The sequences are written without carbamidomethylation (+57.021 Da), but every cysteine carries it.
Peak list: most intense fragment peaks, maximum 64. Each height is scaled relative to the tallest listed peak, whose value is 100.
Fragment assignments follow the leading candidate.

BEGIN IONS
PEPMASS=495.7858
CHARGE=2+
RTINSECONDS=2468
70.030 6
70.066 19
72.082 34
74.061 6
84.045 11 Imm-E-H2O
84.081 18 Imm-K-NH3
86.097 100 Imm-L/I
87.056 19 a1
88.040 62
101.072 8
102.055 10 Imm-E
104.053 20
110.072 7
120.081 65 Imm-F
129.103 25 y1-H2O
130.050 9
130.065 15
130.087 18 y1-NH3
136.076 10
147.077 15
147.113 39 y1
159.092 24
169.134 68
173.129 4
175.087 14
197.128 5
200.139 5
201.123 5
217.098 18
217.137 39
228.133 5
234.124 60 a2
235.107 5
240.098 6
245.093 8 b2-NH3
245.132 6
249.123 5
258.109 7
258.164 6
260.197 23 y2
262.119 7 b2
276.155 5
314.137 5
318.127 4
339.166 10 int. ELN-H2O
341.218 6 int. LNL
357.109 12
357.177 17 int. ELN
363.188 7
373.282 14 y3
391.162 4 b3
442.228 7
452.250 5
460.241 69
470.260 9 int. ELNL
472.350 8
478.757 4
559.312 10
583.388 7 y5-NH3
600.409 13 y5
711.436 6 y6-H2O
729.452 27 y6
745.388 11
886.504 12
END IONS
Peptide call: NFELNLLK
ID confidence: 0.98
Modified residues: none
Precursor neutral mass: 989.557 Da
Order not shown by the fragments: N1-F2, L4-N5
Probably mixed in: LMWVPSEK [z=2] - b2 245.132, y2 276.155, y3 363.188, y4 460.241, y5 559.312, y6 745.388

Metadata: Digestion was done with trypsin. Which fragmentation method? HCD.